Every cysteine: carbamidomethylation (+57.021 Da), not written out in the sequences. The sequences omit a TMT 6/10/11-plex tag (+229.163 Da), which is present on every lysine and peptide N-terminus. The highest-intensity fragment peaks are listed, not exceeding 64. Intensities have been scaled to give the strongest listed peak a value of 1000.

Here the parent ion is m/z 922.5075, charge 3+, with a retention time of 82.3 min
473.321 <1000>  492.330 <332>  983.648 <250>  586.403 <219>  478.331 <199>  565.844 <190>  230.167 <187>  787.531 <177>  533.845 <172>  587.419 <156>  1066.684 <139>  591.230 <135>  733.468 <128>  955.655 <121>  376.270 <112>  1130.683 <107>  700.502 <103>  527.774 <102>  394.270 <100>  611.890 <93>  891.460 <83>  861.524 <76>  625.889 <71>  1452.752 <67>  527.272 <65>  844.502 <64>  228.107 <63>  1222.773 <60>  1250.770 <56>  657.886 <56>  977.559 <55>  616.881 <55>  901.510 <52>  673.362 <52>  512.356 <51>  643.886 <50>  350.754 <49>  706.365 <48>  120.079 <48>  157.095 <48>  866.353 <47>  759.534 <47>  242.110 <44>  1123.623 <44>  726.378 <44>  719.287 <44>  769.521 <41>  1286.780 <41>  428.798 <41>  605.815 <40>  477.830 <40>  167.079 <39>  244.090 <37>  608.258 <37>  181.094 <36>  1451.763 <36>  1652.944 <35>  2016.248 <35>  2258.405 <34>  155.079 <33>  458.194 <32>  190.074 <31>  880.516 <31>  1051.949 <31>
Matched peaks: immonium F = 120.079, internal PG = 155.079, cleaved tag = 230.167, internal SPG = 242.110, internal DQ = 244.090, b2++ = 350.754, y1 = 376.270, b3++ = 394.270, y2 = 473.321, b5++ = 492.330, b6++ = 565.844, y3 = 586.403, b1 = 587.419, internal PGSSFD = 591.230, b8++ = 657.886, b2 = 700.502, y11++ = 726.378, y4 = 733.468, a3 = 759.534, b3-H2O = 769.521, b3 = 787.531, y5-NH3 = 844.502, y5 = 861.524, a5 = 955.655, b5 = 983.648, b6-CH4SO = 1066.684, y7 = 1123.623, b6 = 1130.683, b8-CH4SO = 1250.770, y11 = 1451.763
Peptide: KLSPVM(ox)PSPGSSFDQFLPK
Certainty: high
Modifications: oxidation on M6; Molecular formula: C119[13C]12H208N25[15N]3O34S; From protein: LIM domain only 7 (Lmo7, A0AAQ4VMW3); Residues: 353-371

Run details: Source species: Mus musculus. Sample details: run type: fraction series; material: striatum; mixed conditions: vehicle + L-dopa and sitagliptin + L-dopa; fraction: fraction 01. Digested with trypsin. Recorded with HCD fragmentation (instrument: Orbitrap Exploris 240).